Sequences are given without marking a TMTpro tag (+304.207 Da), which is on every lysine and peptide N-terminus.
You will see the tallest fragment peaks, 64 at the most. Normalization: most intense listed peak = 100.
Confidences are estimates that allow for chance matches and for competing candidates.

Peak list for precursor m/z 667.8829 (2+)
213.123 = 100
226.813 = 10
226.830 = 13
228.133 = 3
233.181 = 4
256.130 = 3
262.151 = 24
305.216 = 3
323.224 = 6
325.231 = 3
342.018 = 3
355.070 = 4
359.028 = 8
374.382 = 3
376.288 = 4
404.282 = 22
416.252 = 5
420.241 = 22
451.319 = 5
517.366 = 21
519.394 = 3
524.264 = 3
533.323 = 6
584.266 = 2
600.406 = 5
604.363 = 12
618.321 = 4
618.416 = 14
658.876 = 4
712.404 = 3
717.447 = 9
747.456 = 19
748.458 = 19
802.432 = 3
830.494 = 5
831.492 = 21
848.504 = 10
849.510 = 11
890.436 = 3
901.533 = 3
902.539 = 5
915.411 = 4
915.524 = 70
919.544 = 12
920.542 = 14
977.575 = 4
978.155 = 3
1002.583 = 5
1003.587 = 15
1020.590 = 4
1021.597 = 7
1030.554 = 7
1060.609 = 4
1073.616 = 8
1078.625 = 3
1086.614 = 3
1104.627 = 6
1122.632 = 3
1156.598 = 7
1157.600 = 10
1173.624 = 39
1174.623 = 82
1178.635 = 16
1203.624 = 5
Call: VLTETATTPP via the M+1 peak
How sure: strong
Intensity explained: 42%
Bonds covered: 8 of 9
Order taken from the database: none
Annotation:
* 213.12 = y2
* 404.28 = b1
* 517.37 = b2
* 618.42 = b3
* 747.46 = b4
* 848.50 = b5
* 919.54 = b6
* 1020.59 = b7
* 600.41 = b3-H2O
* 830.49 = b5-H2O
* 901.53 = b6-H2O
* 1002.58 = b7-H2O
* 376.29 = a1
* 305.22 = whole tag
* 748.46 = b4 isotope
* 831.49 = b5-H2O isotope
* 849.51 = b5 isotope
* 902.54 = b6-H2O isotope
* 920.54 = b6 isotope
* 1003.59 = b7-H2O isotope
* 1021.60 = b7 isotope

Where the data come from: The enzyme used for digestion was trypsin. Instrument = Orbitrap Fusion Lumos.